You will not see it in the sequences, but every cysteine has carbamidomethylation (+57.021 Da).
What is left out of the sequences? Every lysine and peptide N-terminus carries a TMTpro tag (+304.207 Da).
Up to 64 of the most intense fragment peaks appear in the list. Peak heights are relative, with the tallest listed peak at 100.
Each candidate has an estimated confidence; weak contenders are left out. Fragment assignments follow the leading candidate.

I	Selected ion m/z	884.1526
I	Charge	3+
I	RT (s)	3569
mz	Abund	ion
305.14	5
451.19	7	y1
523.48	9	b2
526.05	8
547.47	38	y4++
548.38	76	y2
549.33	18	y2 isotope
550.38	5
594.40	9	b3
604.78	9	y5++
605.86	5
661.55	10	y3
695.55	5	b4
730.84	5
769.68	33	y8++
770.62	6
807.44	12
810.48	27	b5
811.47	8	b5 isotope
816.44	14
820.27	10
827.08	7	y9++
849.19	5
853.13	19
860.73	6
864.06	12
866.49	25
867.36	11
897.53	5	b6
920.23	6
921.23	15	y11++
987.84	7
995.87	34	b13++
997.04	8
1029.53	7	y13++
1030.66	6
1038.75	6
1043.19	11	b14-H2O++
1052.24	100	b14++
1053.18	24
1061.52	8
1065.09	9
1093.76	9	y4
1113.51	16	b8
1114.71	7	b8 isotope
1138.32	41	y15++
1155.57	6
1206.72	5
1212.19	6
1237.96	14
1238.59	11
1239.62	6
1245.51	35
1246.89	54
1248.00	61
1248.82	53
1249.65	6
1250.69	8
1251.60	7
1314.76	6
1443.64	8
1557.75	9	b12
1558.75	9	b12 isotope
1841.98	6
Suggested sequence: AFATDSTDAEEDKIPK
Certainty: near certain
Chemical formula: C98[13C]21H191N21[15N]6O39
Precursor mass error: +1.5 ppm
Intensity explained: 50%
Source protein: S-arrestin (SAG, P10523)
Protein positions: 155-170
Taxon: Homo sapiens

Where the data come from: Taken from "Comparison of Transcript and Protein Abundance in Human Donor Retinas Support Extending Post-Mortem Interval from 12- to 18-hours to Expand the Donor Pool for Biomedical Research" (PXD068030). The sample was obtained from Homo sapiens. Conditions of this sample: material: retina (macular punch inferior to fovea); mixed in multiplex: post-mortem interval 12 h and 18 h, 7 donors; fraction: high pH fraction 50% acetonitrile. Digested with trypsin. Fragment spectra were generated by CID and measured on Orbitrap Eclipse. MS2 resolution: low (0.5 m/z tolerance).